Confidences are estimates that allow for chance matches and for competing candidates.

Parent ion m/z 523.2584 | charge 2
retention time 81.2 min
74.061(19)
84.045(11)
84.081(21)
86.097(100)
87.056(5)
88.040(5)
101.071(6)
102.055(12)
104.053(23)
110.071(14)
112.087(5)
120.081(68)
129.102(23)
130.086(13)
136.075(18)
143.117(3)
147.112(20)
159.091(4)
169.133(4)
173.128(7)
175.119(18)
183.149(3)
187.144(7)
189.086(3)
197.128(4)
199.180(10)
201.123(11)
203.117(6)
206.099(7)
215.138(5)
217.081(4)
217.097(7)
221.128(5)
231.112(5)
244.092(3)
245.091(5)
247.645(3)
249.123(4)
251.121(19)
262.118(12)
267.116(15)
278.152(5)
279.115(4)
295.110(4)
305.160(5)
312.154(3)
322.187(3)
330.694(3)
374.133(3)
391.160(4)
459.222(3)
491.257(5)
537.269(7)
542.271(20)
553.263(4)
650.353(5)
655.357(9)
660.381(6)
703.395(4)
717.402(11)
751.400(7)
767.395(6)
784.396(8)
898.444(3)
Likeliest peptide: FNEIGYFR, confident
Modifications: none; Chemical formula: C50H68N12O13; Monoisotopic mass: 1044.5029 Da; Precursor mass error: -0.6 ppm; Bonds covered: 6 of 7; From protein: STAM binding protein b (STAMBP, A0A671U357); Protein positions: 382-389; Protein's organism: Sparus aurata; Stretches of unproven order: G5-Y6
Identified fragments: 175.119 -> y1 | 322.187 -> y2 | 542.271 -> y4 | 655.357 -> y5 | 784.396 -> y6 | 898.444 -> y7 | 262.118 -> b2 | 391.160 -> b3 | 305.160 -> y2-NH3 | 245.091 -> b2-NH3 | 374.133 -> b3-NH3 | 244.092 -> internal NE | 84.045 -> imm E-H2O | 86.097 -> imm L/I | 87.056 -> imm N | 102.055 -> imm E | 112.087 -> imm R-NH3 | 120.081 -> imm F | 136.075 -> imm Y

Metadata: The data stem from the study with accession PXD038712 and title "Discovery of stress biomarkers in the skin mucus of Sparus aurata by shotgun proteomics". organism=Sparus aurata. Sample details: material: skin mucus; treatment: hypoxia. Proteins were cut into peptides with trypsin. Measured on Q Exactive.